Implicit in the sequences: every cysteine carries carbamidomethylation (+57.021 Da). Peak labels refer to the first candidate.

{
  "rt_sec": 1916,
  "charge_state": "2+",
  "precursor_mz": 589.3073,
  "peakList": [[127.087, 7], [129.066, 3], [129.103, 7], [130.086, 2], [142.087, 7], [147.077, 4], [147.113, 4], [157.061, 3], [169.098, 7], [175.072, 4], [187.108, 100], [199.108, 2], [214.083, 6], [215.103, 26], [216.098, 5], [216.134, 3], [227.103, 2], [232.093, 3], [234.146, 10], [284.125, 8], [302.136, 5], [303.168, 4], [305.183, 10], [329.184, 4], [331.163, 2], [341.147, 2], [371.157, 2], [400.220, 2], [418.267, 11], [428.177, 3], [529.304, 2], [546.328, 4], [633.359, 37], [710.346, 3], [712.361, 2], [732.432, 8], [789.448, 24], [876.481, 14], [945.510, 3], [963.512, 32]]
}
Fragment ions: 129.103 -> y1-H2O; 130.086 -> y1-NH3; 147.077 -> SS-CO internal; 147.113 -> y1; 157.061 -> SS-H2O internal; 175.072 -> SS internal; 187.108 -> a2; 214.083 -> SSG-H2O internal; 215.103 -> b2; 216.098 -> SQ internal; 216.134 -> y2-H2O; 232.093 -> SSG internal; 234.146 -> y2; 284.125 -> b3-H2O; 302.136 -> b3; 305.183 -> y3; 329.184 -> SQL internal; 331.163 -> VSSG internal; 371.157 -> b4-H2O; 400.220 -> SQLA internal; 418.267 -> y4; 428.177 -> b5-H2O; 529.304 -> y5-NH3; 546.328 -> y5; 633.359 -> y6; 732.432 -> y7; 789.448 -> y8; 876.481 -> y9; 945.510 -> y10-H2O; 963.512 -> y10
Assignment: DVSSGVSQLASK (0.99)
Elemental formula: C48H84N14O20; Theoretical neutral mass: 1176.5986 Da; Share of listed intensity explained: 90%; Backbone bonds with an ion: 10 of 11; Organism: Homo sapiens; Neutral mass: 1176.600 Da; Order taken from the database: D1-V2

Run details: The sample material stems from Homo sapiens. Peptides were fragmented with HCD.